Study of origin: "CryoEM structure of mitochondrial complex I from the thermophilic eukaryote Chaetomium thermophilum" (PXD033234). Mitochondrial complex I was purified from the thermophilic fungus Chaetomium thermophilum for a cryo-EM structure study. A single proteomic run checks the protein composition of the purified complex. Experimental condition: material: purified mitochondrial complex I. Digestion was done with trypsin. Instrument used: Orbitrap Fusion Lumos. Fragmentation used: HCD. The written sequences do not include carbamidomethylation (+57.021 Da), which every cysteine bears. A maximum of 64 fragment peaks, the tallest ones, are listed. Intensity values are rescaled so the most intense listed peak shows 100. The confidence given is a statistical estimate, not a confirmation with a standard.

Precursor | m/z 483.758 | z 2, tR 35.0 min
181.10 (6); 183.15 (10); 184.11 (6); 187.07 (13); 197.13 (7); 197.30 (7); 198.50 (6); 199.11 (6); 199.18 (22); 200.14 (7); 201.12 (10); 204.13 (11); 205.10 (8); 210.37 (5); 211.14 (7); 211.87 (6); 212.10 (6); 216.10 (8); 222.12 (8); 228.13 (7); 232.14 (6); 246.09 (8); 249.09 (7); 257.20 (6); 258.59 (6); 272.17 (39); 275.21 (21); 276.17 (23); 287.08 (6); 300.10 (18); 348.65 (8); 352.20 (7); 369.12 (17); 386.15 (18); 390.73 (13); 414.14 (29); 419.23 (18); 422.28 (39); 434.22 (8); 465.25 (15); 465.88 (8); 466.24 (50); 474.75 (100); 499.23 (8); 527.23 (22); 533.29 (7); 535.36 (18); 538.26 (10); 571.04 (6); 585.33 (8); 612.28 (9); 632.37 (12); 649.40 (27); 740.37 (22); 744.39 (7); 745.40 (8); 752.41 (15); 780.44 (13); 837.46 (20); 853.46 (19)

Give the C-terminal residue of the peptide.
Lysine (K)

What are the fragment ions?
275.21 [y2] | 422.28 [y3] | 535.36 [y4] | 649.40 [y5] | 780.44 [y6] | 390.73 [y6 2+] | 837.46 [y7] | 419.23 [y7 2+] | 187.07 [b2] | 257.20 [y2-H2O] | 632.37 [y5-NH3] | 300.10 [b3-H2O] | 414.14 [b4-H2O] | 527.23 [b5-H2O] | 474.75 [p-H2O 2+] | 200.14 [int(NI-CO)] | 228.13 [int(NI)] | 246.09 [int(MN)] | 276.17 [int(FK)]

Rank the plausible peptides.
EGMNIFKK - 99%

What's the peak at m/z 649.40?
m/z 649.40: y5, the last 5 residues (NIFKK), charge 1+.

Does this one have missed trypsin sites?
The count is 1, after K7.

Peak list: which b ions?
b2.